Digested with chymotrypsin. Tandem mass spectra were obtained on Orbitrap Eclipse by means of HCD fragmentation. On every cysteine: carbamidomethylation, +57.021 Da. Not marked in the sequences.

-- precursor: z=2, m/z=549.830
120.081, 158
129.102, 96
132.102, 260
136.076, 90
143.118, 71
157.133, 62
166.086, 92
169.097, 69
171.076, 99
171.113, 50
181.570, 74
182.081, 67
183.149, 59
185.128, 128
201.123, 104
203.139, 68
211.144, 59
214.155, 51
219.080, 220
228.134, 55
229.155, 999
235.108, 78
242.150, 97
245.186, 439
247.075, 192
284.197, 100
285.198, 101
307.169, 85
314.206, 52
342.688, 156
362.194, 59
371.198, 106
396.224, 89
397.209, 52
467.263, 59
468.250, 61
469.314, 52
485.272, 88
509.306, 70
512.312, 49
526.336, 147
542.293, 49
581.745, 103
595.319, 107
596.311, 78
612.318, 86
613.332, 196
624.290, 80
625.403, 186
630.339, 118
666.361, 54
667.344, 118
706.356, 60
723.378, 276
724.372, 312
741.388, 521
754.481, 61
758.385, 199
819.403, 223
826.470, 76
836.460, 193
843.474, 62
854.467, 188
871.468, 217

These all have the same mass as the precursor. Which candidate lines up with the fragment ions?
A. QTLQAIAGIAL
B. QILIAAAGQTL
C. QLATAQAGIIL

C; QLATAQAGIIL.

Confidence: confident
Peak annotations: y1+ 132.102; a2+ 214.155; b2+ 242.150; y2+ 245.186; internal GII 284.197; b4-H2O+ 396.224; b4-NH3+ 397.209; b5-H2O+ 467.263; b5-NH3+ 468.250; b5+ 485.272; b6-H2O+ 595.319; b6+ 613.332; b7-H2O+ 666.361; b7-NH3+ 667.344; b8-H2O+ 723.378; b8+ 741.388; b9-H2O+ 836.460; b9+ 854.467